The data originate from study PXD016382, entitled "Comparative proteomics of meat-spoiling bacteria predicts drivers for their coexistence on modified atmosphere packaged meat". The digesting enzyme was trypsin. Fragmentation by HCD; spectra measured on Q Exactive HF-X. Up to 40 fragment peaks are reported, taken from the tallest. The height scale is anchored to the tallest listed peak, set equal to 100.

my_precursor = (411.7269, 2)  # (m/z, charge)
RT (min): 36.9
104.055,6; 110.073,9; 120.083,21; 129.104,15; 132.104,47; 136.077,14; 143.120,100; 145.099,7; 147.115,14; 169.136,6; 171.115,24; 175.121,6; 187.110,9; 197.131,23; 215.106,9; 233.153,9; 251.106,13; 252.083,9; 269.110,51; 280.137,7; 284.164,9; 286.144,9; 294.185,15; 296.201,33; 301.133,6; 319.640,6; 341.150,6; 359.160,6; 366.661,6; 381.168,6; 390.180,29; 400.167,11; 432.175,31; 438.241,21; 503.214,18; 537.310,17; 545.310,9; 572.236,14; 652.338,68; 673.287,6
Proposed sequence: AVDVGSFK, 0.99
Chemical formula: C37H59N9O12
Cleavages seen: 5 of 7
Fragment ions:
104.055,6 = unassigned; 110.073,9 = unassigned; 120.083,21 = Imm-F; 129.104,15 = y1-H2O+; 132.104,47 = unassigned; 136.077,14 = unassigned; 143.120,100 = a2+; 145.099,7 = unassigned; 147.115,14 = y1+; 169.136,6 = unassigned; 171.115,24 = b2+; 175.121,6 = unassigned; 187.110,9 = unassigned; 197.131,23 = unassigned; 215.106,9 = unassigned; 233.153,9 = unassigned; 251.106,13 = unassigned; 252.083,9 = unassigned; 269.110,51 = unassigned; 280.137,7 = unassigned; 284.164,9 = unassigned; 286.144,9 = b3+; 294.185,15 = y2+; 296.201,33 = unassigned; 301.133,6 = unassigned; 319.640,6 = unassigned; 341.150,6 = unassigned; 359.160,6 = int. DVGS; 366.661,6 = unassigned; 381.168,6 = unassigned; 390.180,29 = unassigned; 400.167,11 = unassigned; 432.175,31 = unassigned; 438.241,21 = y4+; 503.214,18 = unassigned; 537.310,17 = y5+; 545.310,9 = unassigned; 572.236,14 = unassigned; 652.338,68 = y6+; 673.287,6 = unassigned